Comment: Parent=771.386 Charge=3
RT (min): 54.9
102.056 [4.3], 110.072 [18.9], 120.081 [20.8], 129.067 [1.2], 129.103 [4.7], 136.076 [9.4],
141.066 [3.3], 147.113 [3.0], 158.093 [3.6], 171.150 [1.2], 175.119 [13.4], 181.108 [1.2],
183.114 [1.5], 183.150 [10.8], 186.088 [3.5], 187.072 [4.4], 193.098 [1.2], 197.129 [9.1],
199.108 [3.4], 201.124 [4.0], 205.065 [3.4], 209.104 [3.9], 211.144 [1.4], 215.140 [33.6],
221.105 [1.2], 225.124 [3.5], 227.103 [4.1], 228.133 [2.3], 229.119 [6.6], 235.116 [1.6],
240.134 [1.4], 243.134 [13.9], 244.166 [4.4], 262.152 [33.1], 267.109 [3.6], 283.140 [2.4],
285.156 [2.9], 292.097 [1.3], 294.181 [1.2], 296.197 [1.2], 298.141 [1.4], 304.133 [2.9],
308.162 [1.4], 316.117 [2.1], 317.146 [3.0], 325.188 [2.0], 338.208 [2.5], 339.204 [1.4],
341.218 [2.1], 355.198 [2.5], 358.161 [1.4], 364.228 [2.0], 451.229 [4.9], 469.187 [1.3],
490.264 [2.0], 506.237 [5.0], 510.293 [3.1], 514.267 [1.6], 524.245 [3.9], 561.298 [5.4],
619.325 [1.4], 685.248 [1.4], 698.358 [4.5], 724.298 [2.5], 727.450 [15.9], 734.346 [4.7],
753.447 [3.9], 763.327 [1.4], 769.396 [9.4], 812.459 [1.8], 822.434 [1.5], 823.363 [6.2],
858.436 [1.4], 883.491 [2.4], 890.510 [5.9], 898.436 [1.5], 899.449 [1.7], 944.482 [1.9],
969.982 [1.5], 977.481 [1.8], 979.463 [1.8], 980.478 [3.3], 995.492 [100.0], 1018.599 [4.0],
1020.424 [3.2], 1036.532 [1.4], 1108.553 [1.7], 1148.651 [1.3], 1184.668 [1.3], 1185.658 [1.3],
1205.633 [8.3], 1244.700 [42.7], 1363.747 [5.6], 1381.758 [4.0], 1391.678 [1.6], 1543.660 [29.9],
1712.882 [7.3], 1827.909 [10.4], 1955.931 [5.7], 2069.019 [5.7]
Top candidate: LDFGSGM(ox)VVANPIPEAHAIDSR
Confidence: very high
PTMs: oxidation on M7 | Calculated mass: 2311.1267 Da | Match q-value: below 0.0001 | Protein: Pseudouridine-5'-phosphate glycosidase (yeiN, A0A0B7GQT0) | Precursor neutral mass: 2311.136 Da | Order taken from the database: L1-D2, F3-M7, V9-N11, P12-I13, I19-D20
Ion assignments: 102.06 = imm E, 110.07 = imm H, 120.08 = imm F, 158.09 = y1-17, 175.12 = y1, 201.12 = a2, 229.12 = b2, 262.15 = y2, 283.14 = internal-ANP, 285.16 = internal-VAN, 292.10 = internal-SGM(ox), 298.14 = internal-PEA, 304.13 = internal-GM(ox)V, 325.19 = internal-NPI, 490.26 = y4, 506.24 = internal-PEAHA, 561.30 = y5, 619.33 = internal-PEAHAI, 698.36 = y6, 724.30 = b7, 769.40 = y7, 823.36 = b8, 858.44 = b9-64, 898.44 = y8, 977.48 = y9-18, 995.49 = y9, 1205.63 = y11
Apparently also in the isolation window: ELLEDAMEHPEKYPQLTIR (3+), giving 243.13 = b2, 727.45 = y6, 890.51 = y7, 1244.70 = y10, 1381.76 = y11, 1712.88 = y14, 1827.91 = y15

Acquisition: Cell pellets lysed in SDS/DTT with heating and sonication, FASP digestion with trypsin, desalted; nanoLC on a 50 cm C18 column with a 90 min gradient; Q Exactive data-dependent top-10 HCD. Sample conditions: material: cell pellet. Cleavage enzyme: trypsin. MS used: Q Exactive.